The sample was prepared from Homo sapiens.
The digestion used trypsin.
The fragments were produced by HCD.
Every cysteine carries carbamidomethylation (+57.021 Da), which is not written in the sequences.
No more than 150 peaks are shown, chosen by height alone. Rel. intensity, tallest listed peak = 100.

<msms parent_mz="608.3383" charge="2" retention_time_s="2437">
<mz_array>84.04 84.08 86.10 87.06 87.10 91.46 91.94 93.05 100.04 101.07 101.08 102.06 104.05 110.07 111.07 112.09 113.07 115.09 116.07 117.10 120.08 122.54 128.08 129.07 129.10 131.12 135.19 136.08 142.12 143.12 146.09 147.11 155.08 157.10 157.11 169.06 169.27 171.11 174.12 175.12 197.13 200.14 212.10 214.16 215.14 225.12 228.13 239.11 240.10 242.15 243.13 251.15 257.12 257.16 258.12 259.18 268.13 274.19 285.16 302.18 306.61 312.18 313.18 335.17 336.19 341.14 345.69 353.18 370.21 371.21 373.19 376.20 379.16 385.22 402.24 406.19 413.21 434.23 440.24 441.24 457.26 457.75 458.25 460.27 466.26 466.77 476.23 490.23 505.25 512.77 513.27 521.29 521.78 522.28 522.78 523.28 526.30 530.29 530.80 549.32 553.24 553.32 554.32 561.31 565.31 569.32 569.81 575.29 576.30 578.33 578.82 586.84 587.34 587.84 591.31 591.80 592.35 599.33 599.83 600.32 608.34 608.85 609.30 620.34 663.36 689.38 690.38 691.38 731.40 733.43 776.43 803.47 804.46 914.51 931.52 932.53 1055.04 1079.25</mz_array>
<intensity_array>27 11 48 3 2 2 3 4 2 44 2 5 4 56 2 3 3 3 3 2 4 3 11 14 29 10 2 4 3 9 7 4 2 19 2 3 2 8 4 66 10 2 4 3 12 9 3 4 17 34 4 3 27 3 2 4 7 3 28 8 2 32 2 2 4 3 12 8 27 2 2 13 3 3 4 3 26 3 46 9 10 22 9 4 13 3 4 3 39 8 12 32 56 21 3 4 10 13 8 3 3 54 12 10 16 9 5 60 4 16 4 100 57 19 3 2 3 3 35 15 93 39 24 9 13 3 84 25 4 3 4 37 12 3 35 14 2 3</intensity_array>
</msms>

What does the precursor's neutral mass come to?
(m/z − 1.00728) × 2 = 1214.662 Da.

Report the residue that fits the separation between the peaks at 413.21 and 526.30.
Subtraction gives 113.09, which matches the residue mass of leucine or isoleucine (L/I) (113.08).

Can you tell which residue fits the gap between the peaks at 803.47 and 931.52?
For a gap of 128.05, the match is glutamine (Q), with residue mass 128.06.

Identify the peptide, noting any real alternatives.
{"(carb)-LQQLHLQHR": "99%"}

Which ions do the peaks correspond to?
84.04 immonium Q-NH3; 86.10 immonium L/I; 87.10 immonium L/I iso1; 101.07 immonium Q; 110.07 immonium H; 111.07 immonium H iso1; 112.09 immonium R-NH3; 129.10 a1; 157.10 b1; 157.11 y1-H2O; 175.12 y1; 214.16 int QL-CO; 242.15 int QL; 251.15 int LH; 257.12 int QQ; 257.16 a2; 258.12 int QQ iso1; 268.13 b2-NH3; 285.16 b2; 312.18 y2; 313.18 y2 iso1; 345.69 y5++; 370.21 int QQL; 371.21 int QQL iso1; 385.22 a3; 402.24 y6++; 413.21 b3; 440.24 y3; 441.24 y3 iso1; 457.75 y7-NH3++; 458.25 y7-NH3++ iso1; 466.26 y7++; 466.77 y7++ iso1; 512.77 b8-NH3++; 521.78 y8-NH3++; 522.28 y8-NH3++ iso1; 526.30 b4; 530.29 y8++; 530.80 y8++ iso1; 553.32 y4; 554.32 y4 iso1; 599.33 parent-H2O++; 599.83 parent-NH3++; 608.34 parent++; 608.85 parent++ iso1; 663.36 b5; 690.38 y5; 691.38 y5 iso1; 776.43 b6; 803.47 y6; 931.52 y7; 932.53 y7 iso1

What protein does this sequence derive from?
BMP-2-inducible protein kinase (BMP2K, Q9NSY1), residues 448 to 456.

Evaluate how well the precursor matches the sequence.
The deviation from the calculated m/z of 608.3389 is -1.0 ppm.

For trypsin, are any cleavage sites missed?
No missed cleavages.